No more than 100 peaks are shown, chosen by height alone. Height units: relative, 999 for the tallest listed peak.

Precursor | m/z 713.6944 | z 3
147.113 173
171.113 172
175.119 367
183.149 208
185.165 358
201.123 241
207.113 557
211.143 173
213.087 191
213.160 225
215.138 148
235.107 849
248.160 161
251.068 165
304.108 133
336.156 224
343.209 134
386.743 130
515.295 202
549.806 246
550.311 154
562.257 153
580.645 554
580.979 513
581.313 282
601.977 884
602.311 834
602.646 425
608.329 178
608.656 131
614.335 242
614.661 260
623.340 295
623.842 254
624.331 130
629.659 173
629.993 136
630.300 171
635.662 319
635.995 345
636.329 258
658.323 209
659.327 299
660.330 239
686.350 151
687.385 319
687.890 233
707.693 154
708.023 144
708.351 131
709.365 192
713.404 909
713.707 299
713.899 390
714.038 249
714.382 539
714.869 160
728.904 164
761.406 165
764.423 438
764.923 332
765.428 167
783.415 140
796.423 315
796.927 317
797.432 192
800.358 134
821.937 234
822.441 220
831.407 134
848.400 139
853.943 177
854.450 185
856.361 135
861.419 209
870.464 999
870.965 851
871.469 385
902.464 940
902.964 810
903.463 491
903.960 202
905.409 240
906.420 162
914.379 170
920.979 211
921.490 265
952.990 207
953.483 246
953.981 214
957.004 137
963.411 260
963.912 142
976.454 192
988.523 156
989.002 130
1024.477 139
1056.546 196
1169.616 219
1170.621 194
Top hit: YATPDAM(+15.99)KFPNDRLQSLR
Reliability: high, 99%
Modifications: oxidation on M7
Elemental formula: C93H147N27O29S
Backbone bonds with an ion: 9 of 17
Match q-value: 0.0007
Observed mass: 2138.061 Da
Stretches of unproven order: Y1-A2, A6-M7, P10-D12, R13-L17
Ion assignments: 870.46 (y(15)-CH4SO++), 902.46 (y(15)++), 601.98 (y(15)+++), 870.97 (y(15)-CH4SO++ M+1), 235.11 (b(2)), 602.31 (y(15)+++ M+1), 902.96 (y(15)++ M+1), 207.11 (a(2)), 903.46 (y(15)++ M+2), 764.42 (y(13)-CH4SO++), 602.65 (y(15)+++ M+2), 871.47 (y(15)-CH4SO++ M+2), 175.12 (y(1)), 636.00 (y(16)+++ M+1), 764.92 (y(13)-CH4SO++ M+1), 687.39 (y(11)++), 635.66 (y(16)+++), 796.93 (y(13)++ M+1), 796.42 (y(13)++), 623.34 (y(10)++), 636.33 (y(16)+++ M+2), 623.84 (y(10)++ M+1), 549.81 (y(9)++), 953.48 (y(16)++ M+1), 614.34 (y(10)-H2O++), 821.94 (y(14)-CH4SO++), 687.89 (y(11)++ M+1), 336.16 (b(3)), 822.44 (y(14)-CH4SO++ M+1), 953.98 (y(16)++ M+2), 952.99 (y(16)++), 903.96 (y(15)++ M+3), 797.43 (y(13)++ M+2), 854.45 (y(14)++ M+1), 853.94 (y(14)++), 765.43 (y(13)-CH4SO++ M+2), 707.69 (precursor-H2O+++), 550.31 (y(9)++ M+1), 708.02 (precursor-H2O+++ M+1), 708.35 (precursor-H2O+++ M+2), 386.74 (y(6)++)

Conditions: Biological source: Pocillopora acuta. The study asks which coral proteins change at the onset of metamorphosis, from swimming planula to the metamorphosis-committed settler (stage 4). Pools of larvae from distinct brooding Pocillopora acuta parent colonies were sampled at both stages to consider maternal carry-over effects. Recorded for this sample: material: whole larvae (pool of 10); time: planula larva. Protease used: trypsin. Fragment spectra were generated by HCD and measured on Q Exactive HF.